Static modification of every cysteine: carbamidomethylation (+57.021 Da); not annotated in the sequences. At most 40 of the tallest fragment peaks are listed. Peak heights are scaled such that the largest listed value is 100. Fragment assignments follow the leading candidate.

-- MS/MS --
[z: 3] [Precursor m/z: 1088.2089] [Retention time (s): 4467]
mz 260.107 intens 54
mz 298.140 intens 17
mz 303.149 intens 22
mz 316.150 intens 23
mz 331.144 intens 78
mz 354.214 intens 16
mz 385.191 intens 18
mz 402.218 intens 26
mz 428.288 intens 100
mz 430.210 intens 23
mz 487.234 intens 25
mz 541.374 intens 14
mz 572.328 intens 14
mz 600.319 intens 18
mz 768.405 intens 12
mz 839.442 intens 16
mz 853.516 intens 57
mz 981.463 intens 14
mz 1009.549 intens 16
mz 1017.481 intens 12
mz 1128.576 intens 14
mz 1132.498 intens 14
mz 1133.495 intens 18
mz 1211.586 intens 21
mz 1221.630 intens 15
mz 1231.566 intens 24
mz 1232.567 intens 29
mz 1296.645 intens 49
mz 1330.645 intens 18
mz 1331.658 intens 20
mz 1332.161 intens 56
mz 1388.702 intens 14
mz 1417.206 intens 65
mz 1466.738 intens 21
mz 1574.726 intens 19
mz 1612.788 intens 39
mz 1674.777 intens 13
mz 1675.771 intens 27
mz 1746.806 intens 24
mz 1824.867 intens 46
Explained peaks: 260.107 = b3 | 303.149 = a4 | 331.144 = b4 | 402.218 = a5 | 428.288 = y4 | 430.210 = b5 | 487.234 = b6 | 541.374 = y5 | 572.328 = a7 | 600.319 = b7 | 768.405 = b16^2+ | 853.516 = y9 | 981.463 = y19^2+ | 1128.576 = y11 | 1211.586 = y23^2+ | 1296.645 = y25^2+ | 1330.645 = y13 | 1331.658 = y13 13C | 1332.161 = y26^2+ | 1388.702 = y27^2+ | 1417.206 = y28^2+ | 1612.788 = y16 | 1824.867 = y18
Proposed sequence: AGMAVGIAGLFLEAHPDPANAMCDGPSALPLAK, firm, 99%
Theoretical neutral mass: 3261.5985 Da
Share of listed intensity explained: 71%
Protein's organism: Photorhabdus laumondii
Residues the ladder does not order: A1-M3, G9-L10, F11-A14, P18-N20, A21-M22, C23-D24, G25-A28, P30-K33

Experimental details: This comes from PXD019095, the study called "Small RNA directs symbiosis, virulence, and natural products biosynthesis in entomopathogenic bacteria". Sample from Photorhabdus laumondii. The peptides come from proteins digested with trypsin. The spectra were recorded on Q Exactive.